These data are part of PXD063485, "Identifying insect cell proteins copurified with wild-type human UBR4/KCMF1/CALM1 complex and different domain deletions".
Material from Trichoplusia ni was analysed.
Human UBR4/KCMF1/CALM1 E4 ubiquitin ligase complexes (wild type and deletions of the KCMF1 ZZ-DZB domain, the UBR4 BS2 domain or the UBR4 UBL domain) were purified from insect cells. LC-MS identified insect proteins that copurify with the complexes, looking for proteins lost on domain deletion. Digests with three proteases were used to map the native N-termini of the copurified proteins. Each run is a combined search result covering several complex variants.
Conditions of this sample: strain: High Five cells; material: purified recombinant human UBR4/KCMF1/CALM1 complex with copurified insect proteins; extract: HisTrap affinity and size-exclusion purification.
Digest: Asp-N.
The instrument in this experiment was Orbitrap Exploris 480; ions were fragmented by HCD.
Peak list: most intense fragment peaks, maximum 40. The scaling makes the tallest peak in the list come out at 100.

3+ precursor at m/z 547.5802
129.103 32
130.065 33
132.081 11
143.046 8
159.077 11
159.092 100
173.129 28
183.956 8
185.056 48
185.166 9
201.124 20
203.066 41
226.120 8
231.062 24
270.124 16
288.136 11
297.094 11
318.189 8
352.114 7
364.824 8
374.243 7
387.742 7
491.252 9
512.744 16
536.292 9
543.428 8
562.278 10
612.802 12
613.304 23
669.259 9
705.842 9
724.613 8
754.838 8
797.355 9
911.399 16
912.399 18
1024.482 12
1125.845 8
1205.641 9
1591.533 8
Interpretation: DDWTVINKEKDM(ox)M
Posterior probability: 0.80
Alternatives: DDWTVINKEKDMM(ox), 0.15
Same sequence; the site is what is uncertain.
Protein: Sequestosome-1-like isoform X1 (LOC113496361, A0A7E5VT66)
Location: 420-432
Organism: Trichoplusia ni
Annotated peaks (top candidate): 159.09 (imm W) | 173.13 (internal-TV-CO) | 201.12 (internal-TV) | 203.07 (a2) | 231.06 (b2) | 270.12 (internal-WT-H2O) | 288.14 (internal-WT) | 297.09 (y2) | 512.74 (y8++) | 562.28 (y9++) | 612.80 (y10++) | 669.26 (y5) | 705.84 (y11++) | 754.84 (y12-NH3++) | 797.36 (y6) | 911.40 (y7) | 912.40 (y7 isotope) | 1024.48 (y8)